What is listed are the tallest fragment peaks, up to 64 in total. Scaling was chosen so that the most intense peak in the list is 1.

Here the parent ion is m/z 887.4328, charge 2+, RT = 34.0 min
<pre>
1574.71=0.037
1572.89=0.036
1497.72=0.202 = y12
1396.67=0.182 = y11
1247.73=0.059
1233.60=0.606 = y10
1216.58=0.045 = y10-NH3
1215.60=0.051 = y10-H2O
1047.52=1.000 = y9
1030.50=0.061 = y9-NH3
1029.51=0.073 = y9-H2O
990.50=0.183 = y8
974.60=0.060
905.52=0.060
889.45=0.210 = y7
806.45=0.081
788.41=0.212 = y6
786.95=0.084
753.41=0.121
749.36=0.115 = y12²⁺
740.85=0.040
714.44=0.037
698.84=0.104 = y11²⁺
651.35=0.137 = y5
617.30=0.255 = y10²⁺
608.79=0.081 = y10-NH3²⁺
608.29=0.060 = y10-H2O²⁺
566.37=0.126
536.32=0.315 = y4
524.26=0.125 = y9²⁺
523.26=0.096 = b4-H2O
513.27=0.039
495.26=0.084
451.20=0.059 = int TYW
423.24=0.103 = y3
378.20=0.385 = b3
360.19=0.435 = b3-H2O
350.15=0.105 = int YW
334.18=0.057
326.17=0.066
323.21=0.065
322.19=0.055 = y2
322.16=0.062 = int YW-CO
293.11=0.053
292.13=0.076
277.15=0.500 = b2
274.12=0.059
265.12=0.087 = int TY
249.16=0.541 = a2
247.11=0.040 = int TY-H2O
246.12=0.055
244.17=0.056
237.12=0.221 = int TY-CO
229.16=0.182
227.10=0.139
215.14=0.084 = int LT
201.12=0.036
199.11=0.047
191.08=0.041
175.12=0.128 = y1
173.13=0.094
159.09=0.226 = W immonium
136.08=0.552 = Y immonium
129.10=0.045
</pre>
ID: YLTYWGTTHDLTFR
Confidence: 99%
Modifications: none
Calculated monoisotopic mass: 1772.8522 Da
Bond coverage: 12 of 13
From protein: Multifunctional protein CAD (CAD, P27708)
Position in protein: 918-931
Species: Homo sapiens
Observed mass: 1772.851 Da
Cleavage: one end was not made by the enzyme
Order not shown by the fragments: Y1-L2

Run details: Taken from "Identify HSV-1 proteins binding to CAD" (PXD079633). The sample derives from Homo sapiens. Recorded for this sample: strain: HEK293T; material: cell lysate; genotype: overexpression of Flag-tagged CAD; treatment: HSV-1 infection. Proteolytic enzyme: trypsin. Instrument: Q Exactive, HCD.